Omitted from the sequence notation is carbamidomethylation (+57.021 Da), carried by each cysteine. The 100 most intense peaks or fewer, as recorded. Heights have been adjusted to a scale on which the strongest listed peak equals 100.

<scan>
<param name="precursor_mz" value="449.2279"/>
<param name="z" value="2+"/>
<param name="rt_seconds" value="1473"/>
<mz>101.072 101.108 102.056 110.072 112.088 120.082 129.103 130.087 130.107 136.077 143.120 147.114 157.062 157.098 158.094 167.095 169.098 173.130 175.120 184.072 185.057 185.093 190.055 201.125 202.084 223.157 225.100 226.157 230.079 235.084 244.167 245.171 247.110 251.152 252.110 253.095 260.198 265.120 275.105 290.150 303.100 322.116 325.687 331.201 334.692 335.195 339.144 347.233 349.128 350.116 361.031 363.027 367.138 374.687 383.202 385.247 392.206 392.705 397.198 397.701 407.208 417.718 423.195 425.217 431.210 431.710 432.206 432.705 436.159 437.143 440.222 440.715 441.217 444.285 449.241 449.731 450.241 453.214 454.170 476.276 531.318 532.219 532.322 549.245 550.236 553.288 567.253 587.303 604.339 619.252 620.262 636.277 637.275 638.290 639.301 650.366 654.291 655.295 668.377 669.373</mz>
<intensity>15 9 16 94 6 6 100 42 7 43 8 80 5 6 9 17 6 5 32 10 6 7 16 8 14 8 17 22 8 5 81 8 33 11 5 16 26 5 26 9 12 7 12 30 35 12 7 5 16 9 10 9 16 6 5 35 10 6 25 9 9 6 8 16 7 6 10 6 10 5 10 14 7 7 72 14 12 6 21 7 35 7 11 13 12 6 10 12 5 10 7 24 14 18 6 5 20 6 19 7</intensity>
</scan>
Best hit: NDHSISPK (0.99)
Modified residues: none
Explained intensity: 58%
Cleavages seen: 7 of 7
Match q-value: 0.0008
From protein: Transferrin (692564, O97158)
Measured neutral mass: 896.441 Da
Specificity: one end was not made by the enzyme
Stretches of unproven order: none
Explained peaks: 101.108 [immonium K], 110.072 [immonium H], 129.103 [y1-H2O], 130.087 [y1-NH3], 130.107 [y1-H2O M+1], 147.114 [y1], 157.098 [SP-CO internal], 173.130 [SI-CO internal], 185.093 [SP internal], 201.125 [SI internal], 202.084 [a2], 225.100 [HS internal], 226.157 [y2-H2O], 230.079 [b2], 244.167 [y2], 245.171 [y2 M+1], 253.095 [DH internal], 325.687 [y6-H2O++], 331.201 [y3], 334.692 [y6++], 335.195 [y6++ M+1], 339.144 [a3], 349.128 [b3-H2O], 350.116 [b3-NH3], 367.138 [b3], 383.202 [y7-H2O++], 392.206 [y7++], 392.705 [y7++ M+1], 425.217 [HSIS internal], 436.159 [b4-H2O], 437.143 [b4-NH3], 440.222 [p-H2O++], 440.715 [p-NH3++], 441.217 [p-NH3++ M+1], 444.285 [y4], 453.214 [DHSI internal], 454.170 [b4], 531.318 [y5], 532.322 [y5 M+1], 549.245 [b5-H2O], 567.253 [b5], 636.277 [b6-H2O], 637.275 [b6-H2O M+1], 650.366 [y6-H2O], 654.291 [b6], 655.295 [b6 M+1], 668.377 [y6]

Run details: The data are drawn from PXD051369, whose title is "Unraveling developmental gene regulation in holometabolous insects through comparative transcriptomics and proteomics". Taxonomy: Bombyx mori. Developmental time course of the silkworm Bombyx mori covering egg, larval, pupal and adult stages, profiled by paired proteomics and 3' RNA-seq from the same whole-animal samples. Five pooled replicates per timepoint were measured by label-free single-shot proteomics to characterise stage-specific protein dynamics and compare them with transcripts and with Drosophila melanogaster. The sample: material: whole animal; time: egg, freshly laid (white); stage: egg. Peptides were produced with trypsin as the protease. Spectra were recorded on Orbitrap Exploris 480 using HCD fragmentation.